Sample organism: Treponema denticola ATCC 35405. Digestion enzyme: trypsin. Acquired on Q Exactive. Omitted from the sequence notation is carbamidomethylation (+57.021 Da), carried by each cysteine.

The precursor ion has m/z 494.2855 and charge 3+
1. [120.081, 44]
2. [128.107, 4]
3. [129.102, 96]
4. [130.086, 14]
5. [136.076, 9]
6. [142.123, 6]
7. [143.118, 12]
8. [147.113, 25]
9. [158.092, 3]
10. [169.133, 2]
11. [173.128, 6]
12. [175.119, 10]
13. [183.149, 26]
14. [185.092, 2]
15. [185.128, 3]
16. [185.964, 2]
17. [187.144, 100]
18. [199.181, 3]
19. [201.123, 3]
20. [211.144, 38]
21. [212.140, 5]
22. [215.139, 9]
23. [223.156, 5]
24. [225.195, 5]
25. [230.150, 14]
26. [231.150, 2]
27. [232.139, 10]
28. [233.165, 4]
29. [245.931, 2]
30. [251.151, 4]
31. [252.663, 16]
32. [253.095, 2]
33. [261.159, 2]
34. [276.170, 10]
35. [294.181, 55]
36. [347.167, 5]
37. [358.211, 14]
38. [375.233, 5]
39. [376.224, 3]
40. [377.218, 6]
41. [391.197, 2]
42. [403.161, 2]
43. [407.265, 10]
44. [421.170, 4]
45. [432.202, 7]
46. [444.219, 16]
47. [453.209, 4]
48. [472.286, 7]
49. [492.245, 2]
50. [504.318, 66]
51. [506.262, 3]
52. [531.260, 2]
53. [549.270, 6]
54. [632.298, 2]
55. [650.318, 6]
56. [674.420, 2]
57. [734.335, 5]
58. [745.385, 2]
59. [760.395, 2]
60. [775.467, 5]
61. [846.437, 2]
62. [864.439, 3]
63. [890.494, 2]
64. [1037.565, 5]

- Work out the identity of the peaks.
  y1 +K (147.113) | y2 +F (294.181) | y3 +L (407.265) | y4 +P (504.318) | y4²⁺ (252.663) | y6 +GI (674.420) | y7 +T (775.467) | y8 +D (890.494) | y9 +F (1037.565) | b2 +TL (215.139) | b8 (864.439) | y1-H2O (129.102) | y1-NH3 (130.086) | y2-H2O (276.170) | b8-H2O (846.437) | a2 (187.144) | internal-IP-CO (183.149) | internal-IP (211.144) | internal-TK-H2O (212.140) | internal-TK (230.150) | internal-LF-CO (233.165) | internal-LF (261.159) | internal-PLF (358.211) | internal-TKF (377.218) | internal-KFD (391.197) | internal-FDTG (421.170) | internal-TKFD (492.245) | immonium F (120.081)

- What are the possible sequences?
  TLTKFDTGIPLFK
Assignment confidence: 0.99

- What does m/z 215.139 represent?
  The ion observed at m/z 215.139 is b2. It represents the first 2 residues (TL), charge 1+.

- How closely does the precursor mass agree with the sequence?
  The expected m/z is 494.2852, making the error +0.6 ppm.

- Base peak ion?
  The ion a2 accounts for m/z 187.144: the first 2 residues (TL), charge 1+, minus CO.

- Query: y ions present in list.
  y1, y2, y3, y4, y6, y7, y8 and y9.